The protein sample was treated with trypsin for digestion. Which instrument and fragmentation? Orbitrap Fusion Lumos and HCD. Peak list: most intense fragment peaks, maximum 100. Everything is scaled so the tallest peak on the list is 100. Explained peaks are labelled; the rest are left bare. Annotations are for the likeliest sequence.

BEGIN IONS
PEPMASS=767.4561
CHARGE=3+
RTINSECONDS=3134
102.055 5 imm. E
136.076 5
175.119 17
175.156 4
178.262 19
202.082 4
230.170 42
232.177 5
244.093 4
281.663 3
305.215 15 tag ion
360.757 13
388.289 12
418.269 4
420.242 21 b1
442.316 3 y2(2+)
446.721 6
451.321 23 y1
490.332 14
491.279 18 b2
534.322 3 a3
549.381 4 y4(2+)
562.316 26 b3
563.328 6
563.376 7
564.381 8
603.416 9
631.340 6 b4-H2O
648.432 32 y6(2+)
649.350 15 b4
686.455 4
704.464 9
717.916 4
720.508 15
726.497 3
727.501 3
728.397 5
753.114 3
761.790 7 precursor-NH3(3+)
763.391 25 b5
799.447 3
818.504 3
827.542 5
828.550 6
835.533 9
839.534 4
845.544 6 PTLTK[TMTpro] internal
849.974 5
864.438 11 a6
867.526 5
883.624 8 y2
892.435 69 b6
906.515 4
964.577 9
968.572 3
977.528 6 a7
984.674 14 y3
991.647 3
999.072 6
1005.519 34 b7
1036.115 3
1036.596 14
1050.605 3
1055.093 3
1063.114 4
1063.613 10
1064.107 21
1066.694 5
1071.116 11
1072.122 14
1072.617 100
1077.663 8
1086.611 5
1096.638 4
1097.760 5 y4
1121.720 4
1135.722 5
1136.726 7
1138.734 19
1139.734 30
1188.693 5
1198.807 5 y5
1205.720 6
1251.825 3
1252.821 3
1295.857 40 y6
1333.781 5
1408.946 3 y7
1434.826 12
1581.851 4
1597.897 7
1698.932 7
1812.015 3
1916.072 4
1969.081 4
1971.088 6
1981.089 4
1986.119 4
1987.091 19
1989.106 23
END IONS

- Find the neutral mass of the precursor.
  It is 2299.346 Da, since (m/z − 1.00728) × 3 gives that value.

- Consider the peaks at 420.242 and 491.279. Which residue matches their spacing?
  The residue matching the gap of 71.037 is alanine (A), residue mass 71.037.

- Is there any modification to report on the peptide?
  Yes, namely a TMTpro tag on the N-terminus, a TMTpro tag on K12 and a TMTpro tag on K13.

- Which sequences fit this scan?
  1) [TMTpro]-DAASNEIPTLTK[TMTpro]K[TMTpro], probability 90%

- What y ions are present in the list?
  y1, y2, y3, y4, y5, y6 and y7.